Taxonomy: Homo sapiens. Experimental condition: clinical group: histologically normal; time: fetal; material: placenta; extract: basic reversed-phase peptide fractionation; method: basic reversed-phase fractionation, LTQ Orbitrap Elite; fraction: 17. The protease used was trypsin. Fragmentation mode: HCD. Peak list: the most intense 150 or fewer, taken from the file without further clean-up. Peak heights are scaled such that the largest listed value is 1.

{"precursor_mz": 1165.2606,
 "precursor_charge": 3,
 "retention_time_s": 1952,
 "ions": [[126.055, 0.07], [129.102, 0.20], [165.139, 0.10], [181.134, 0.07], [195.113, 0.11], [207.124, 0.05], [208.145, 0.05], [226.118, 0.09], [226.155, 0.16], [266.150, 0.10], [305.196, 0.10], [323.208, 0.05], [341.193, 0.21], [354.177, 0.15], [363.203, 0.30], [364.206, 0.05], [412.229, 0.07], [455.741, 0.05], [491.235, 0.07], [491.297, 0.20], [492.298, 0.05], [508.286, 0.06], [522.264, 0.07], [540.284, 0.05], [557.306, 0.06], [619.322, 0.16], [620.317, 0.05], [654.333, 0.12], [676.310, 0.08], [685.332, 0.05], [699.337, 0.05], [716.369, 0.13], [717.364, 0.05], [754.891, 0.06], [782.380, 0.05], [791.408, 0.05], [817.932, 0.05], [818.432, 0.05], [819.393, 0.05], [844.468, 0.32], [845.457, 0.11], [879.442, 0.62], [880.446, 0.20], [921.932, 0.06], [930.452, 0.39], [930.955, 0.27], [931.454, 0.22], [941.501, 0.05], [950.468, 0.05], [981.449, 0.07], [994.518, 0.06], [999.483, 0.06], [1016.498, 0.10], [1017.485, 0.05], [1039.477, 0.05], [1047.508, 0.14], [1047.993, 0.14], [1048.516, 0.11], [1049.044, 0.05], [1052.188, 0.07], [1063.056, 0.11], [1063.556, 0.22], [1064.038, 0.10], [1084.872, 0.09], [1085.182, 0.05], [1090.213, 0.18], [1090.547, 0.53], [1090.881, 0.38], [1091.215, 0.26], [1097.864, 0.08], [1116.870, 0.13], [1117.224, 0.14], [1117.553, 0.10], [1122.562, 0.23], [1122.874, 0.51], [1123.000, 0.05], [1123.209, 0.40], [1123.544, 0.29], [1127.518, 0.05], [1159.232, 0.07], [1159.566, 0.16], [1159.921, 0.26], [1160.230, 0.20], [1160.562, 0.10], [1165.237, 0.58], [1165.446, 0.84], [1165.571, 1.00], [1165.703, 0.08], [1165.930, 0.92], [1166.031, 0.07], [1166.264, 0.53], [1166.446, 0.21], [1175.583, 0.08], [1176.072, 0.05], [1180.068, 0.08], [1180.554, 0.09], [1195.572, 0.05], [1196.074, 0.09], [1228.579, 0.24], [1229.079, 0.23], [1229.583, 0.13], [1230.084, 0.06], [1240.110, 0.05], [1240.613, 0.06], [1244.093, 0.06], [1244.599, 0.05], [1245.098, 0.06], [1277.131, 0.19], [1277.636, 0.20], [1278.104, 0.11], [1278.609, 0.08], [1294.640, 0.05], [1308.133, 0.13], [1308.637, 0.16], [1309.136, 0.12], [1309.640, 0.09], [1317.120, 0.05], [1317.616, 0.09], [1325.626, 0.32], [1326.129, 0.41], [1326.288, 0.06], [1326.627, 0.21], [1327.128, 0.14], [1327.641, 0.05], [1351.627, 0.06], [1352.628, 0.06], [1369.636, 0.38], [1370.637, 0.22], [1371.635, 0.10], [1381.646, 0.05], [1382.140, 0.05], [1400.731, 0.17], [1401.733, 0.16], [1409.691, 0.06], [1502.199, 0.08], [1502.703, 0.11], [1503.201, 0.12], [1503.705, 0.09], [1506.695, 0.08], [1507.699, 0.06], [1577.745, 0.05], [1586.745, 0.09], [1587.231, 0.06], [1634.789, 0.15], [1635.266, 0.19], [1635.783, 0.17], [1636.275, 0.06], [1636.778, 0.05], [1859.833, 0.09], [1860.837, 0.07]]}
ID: KPPPAPQQPPPPPAPHPQQHPQQHPQNQAHGK (0.99)
Modified residues: none
Theoretical neutral mass: 3492.7664 Da
Precursor mass error: -1.8 ppm
Explained intensity: 35%
Bonds covered: 19 of 31
Protein: Cytoskeleton-associated protein 4 (CKAP4, Q07065)
Position in protein: 35-66
Precursor neutral mass: 3492.760 Da
Ions assigned:
341.193  y3 +HGK
412.229  y4 +A
540.284  y5 +Q
654.333  y6 +N
782.380  y7 +Q
879.442  y8 +P
1016.498  y9 +H
685.332  y12(2+) +PQQ
1634.789  y14 +QH
930.452  y16(2+) +PQ
1047.508  y18(2+) +PH
1180.068  y21(2+) +PPA
1277.131  y23(2+) +PP
1090.213  y30(3+)
1122.562  y31(3+) +P
226.155  b2 +KP
323.208  b3 +P
491.297  b5 +PA
844.468  b8 +PQQ
817.932  b16(2+)
994.518  b19(2+) +PQQ
1063.056  b20(2+) +H
129.102  y1-H2O
999.483  y9-NH3
1127.518  y10-NH3
921.932  y16-NH3(2+)
208.145  b2-H2O
305.196  b3-H2O
266.150  int(PPA)
354.177  int(PQQ)
363.203  int(PPPA)
491.235  int(HPQQ)
522.264  int(PAPQQ)
557.306  int(PPPPPA)
619.322  int(PPAPQQ)
676.310  int(PQNQAH)
364.206  int(PPPA) 13C
492.298  b5 13C
818.432  b16(2+) 13C
880.446  y8 13C
930.955  y16(2+) 13C
931.454  y16(2+) 13C2
1063.556  b20(2+) 13C
1090.547  y30(3+) 13C
1090.881  y30(3+) 13C2
1091.215  y30(3+) 13C3
1277.636  y23(2+) 13C
1635.783  y14 13C
1636.778  y14 13C2